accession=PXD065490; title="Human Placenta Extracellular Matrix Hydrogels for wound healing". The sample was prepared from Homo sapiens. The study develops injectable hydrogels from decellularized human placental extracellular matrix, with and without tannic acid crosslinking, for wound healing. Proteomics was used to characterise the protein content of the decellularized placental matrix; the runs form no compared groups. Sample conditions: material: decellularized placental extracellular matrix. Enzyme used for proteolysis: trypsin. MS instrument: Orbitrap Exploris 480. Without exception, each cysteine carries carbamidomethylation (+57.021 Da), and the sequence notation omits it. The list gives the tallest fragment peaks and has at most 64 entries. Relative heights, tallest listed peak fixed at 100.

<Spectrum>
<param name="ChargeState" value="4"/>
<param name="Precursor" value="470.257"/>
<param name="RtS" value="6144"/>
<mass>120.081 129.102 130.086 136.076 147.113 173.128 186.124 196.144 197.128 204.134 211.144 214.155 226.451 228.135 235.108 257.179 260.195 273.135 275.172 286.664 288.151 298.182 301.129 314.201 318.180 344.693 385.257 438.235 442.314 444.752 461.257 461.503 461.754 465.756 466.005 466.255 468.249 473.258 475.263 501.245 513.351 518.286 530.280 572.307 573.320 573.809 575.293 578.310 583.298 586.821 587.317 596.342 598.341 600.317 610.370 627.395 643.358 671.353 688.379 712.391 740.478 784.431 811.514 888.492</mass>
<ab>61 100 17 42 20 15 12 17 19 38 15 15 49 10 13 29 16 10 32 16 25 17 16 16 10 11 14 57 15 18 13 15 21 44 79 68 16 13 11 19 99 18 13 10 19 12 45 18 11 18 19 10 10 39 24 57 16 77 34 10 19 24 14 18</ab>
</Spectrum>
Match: QLKDKTEFSIIHYAGK (99%)
Theoretical neutral mass: 1877.0047 Da
Share of listed intensity explained: 60%
Cleavages seen: 8 of 15
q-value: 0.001
Order taken from the database: Q1-E7, S9-I10
Marked peaks: 147.11: y1 +K, 204.13: y2 +G, 275.17: y3 +A, 438.24: y4 +Y, 575.29: y5 +H, 288.15: y5^2+, 688.38: y6 +I, 344.69: y6^2+, 888.49: y8 +SI, 444.75: y8^2+, 518.29: y9^2+ +F, 129.10: y1-18, 130.09: y1-17, 671.35: y6-17, 784.43: y7-17, 468.25: b4-17, 596.34: b5-17, 298.18: b5-18^2+, 530.28: b9-18^2+, 586.82: b10-18^2+, 587.32: b10-17^2+, 643.36: b11-18^2+, 712.39: b12-17^2+, 214.16: a2, 465.76: precursor-18^4+, 466.01: precursor-17^4+, 235.11: internal FS, 273.14: internal HY-28, 301.13: internal HY, 120.08: Imm-F, 136.08: Imm-Y, 466.26: precursor-17^4+ 13C
Apparently also in the isolation window: KGEWVALNPLRK, charge 3, m/z 470.95; its peaks: 186.12: b2, 501.25: b4, 513.35: y4, 600.32: b5, 627.40: y5, 740.48: y6, 811.51: y7